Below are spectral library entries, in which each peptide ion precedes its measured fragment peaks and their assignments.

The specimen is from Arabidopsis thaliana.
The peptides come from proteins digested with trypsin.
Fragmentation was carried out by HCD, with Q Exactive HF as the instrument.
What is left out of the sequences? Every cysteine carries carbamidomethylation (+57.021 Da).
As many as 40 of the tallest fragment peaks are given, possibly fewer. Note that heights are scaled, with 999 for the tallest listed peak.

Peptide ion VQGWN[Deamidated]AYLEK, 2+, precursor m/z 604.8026
102.056	57	immonium E
110.072	87	?
117.103	472	?
120.081	148	?
129.102	252	y(1)-H2O
130.066	50	?
130.086	56	y(1)-NH3
136.076	263	immonium Y
147.113	218	y(1)
156.077	53	?
159.092	196	immonium W
175.119	72	?
194.081	47	?
200.139	45	a(2)
201.123	157	?
211.108	407	b(2)-NH3
228.134	562	b(2)
240.134	51	?
243.134	42	int. LE
244.108	58	int. GW
258.143	59	y(2)-H2O
276.154	170	y(2)
285.156	195	b(3)
302.083	256	?
348.243	42	?
350.136	45	int. N[Deamidated]AY
389.240	86	y(3)
546.264	219	y(9)-H2O^2
552.306	221	y(4)
587.284	47	?
623.343	243	y(5)
678.316	44	?
738.367	554	y(6)
802.399	46	?
923.450	46	?
924.444	79	y(7)
981.467	999	y(8)
1077.940	42	?
1092.506	222	y(9)-NH3
1185.057	43	?
Confidence in the match: near certain

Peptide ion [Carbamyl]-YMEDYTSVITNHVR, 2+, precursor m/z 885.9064
120.081	308	?
129.102	228	?
136.076	615	immonium Y
167.343	131	?
170.063	121	?
175.120	317	y(1)
179.081	280	a(1)
201.123	170	?
207.076	633	b(1)
274.188	141	y(2)
302.075	999	?
302.116	274	?
338.116	281	b(2)
376.112	419	?
469.004	157	?
539.183	238	int. MEDY
582.189	508	b(4)
626.335	510	y(5)
739.412	958	y(6)
782.878	196	y(13)^2
838.494	235	y(7)
853.416	159	?
925.517	870	y(8)
1026.573	853	y(9)
1027.557	179	?
1189.635	207	y(10)
1304.647	548	y(11)
1433.690	210	y(12)
Confidence in the match: very likely

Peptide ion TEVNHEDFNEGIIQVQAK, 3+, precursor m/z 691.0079
102.055	141	immonium E
120.081	468	immonium F
129.102	353	y(1)-H2O
130.087	137	y(1)-NH3
136.076	895	?
147.077	148	?
147.113	372	y(1)
157.134	641	?
181.097	449	?
185.129	144	?
203.102	131	a(2)
218.151	108	y(2)
231.097	145	b(2)
242.149	113	?
246.182	112	?
261.124	350	?
283.110	347	?
302.060	121	?
302.098	433	?
324.103	318	?
360.190	687	?
439.253	139	?
445.279	558	y(4)
450.272	151	?
473.276	486	?
573.336	369	y(5)
574.331	123	?
602.321	258	?
686.420	999	y(6)
734.412	126	?
799.502	121	y(7)
806.418	115	?
825.339	117	b(7)
856.527	317	y(8)
872.395	128	?
874.908	309	?
879.908	149	?
943.965	114	?
972.406	115	b(8)
1272.515	147	b(11)
Confidence in the match: near certain